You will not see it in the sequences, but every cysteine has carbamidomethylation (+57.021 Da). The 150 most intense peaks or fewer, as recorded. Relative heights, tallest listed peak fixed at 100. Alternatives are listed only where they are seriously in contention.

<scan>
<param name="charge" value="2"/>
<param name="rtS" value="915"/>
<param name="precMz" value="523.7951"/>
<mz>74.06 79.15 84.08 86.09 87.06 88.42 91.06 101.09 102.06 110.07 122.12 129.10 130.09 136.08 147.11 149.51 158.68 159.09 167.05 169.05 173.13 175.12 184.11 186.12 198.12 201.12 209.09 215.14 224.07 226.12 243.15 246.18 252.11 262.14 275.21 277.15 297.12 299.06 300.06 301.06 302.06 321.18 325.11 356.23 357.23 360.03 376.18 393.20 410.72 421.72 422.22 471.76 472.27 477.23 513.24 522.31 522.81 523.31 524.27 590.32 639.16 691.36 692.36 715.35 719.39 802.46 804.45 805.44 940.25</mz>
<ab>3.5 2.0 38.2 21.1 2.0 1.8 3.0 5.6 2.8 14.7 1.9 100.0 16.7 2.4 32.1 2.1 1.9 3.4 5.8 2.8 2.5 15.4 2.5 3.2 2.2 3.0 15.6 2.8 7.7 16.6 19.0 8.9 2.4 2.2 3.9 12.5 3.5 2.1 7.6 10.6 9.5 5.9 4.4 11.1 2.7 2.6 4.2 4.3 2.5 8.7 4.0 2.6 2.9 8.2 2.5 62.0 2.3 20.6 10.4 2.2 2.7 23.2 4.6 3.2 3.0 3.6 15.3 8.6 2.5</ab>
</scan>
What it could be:
  NKITITNDK (confidence 99%)
Theoretical neutral mass: 1045.5768 Da; Precursor mass error: -1.1 ppm; Cleavages seen: 7 of 8; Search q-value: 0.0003; Neutral mass: 1045.576 Da
Assignments: 74.06 imm T; 87.06 a1; 129.10 y1-H2O; 147.11 y1; 226.12 b2-NH3; 243.15 b2; 262.14 y2; 356.23 b3; 376.18 y3; 477.23 y4; 590.32 y5; 691.36 y6; 692.36 y6 isotope; 804.45 y7

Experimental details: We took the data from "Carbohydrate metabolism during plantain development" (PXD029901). Sample origin: Musa AAB Group. Fruit pulp proteomes of two plantain banana cultivars were followed from bunch emergence to maturity to study starch and sugar synthesis and breakdown. Five plants per cultivar were sampled repeatedly, one fruit per plant, at successive weeks after bunch emergence (6 to 12 weeks analysed by proteomics), combined with metabolite quantification and flux modelling. Sample details: material: fruit pulp; extract: phenol extraction, ammonium acetate precipitation, tryptic digest. Enzyme used for proteolysis: trypsin. The instrument was Q Exactive.